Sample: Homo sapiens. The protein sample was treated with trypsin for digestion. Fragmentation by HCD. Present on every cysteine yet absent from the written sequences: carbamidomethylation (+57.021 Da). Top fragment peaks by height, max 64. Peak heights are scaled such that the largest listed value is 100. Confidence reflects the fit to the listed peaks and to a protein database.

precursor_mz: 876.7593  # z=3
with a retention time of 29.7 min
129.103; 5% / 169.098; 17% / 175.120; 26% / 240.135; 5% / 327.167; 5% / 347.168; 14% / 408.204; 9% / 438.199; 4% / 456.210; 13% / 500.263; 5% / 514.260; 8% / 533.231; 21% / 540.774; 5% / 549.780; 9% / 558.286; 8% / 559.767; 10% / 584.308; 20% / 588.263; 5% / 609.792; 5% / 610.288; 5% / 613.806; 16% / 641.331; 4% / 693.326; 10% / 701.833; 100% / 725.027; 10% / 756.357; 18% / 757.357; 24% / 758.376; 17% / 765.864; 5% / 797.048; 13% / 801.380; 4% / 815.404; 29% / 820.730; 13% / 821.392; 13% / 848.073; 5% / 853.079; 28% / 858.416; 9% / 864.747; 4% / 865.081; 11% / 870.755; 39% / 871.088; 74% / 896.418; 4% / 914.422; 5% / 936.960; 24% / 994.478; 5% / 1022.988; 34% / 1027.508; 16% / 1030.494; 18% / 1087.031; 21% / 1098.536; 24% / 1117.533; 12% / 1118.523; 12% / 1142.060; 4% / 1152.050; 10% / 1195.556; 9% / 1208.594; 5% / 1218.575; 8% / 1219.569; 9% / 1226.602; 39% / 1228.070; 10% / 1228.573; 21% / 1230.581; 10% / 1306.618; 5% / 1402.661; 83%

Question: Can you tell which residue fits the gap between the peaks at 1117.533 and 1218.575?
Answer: The gap is 101.042, which matches threonine (T), residue mass 101.048.

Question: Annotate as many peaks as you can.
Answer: 701.83 y14++, 1402.66 y14+, 871.09 p-NH3+++, 1226.60 b13+, 870.76 p-H2O+++, 1022.99 y21++, 815.40 y8+, 853.08 y26+++, 175.12 y1+, 757.36 y15-NH3++, 1098.54 b12+, 936.96 y19++, 1087.03 y22++, 533.23 y5+, 584.31 b6+, 756.36 b8+, 1030.49 y10+, 758.38 y7+, 169.10 b2+, 613.81 b13++, 1027.51 b11+, 347.17 y3+, 797.05 y24+++, 820.73 y25+++, 456.21 b5+, 1117.53 y11+, 693.33 y14-NH3++, 1230.58 y25++, 408.20 y8++, 549.78 b12++, 1219.57 y12+ isotope, 514.26 b11++, 1218.58 y12+, 1208.59 b13-H2O+, 327.17 b4+, 610.29 y12++ isotope, 765.86 y15++, 1306.62 b14-NH3+, 540.77 b12-H2O++, 588.26 int. PSTSSQ, 240.14 b3+, 914.42 b10+, 609.79 y12++, 994.48 y20++, 801.38 y16++, 438.20 b5-H2O+, 896.42 b10-H2O+, 641.33 b7+

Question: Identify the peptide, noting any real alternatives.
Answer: APASEKGDGTLAQPSTSSQGPKGEGDR [confident]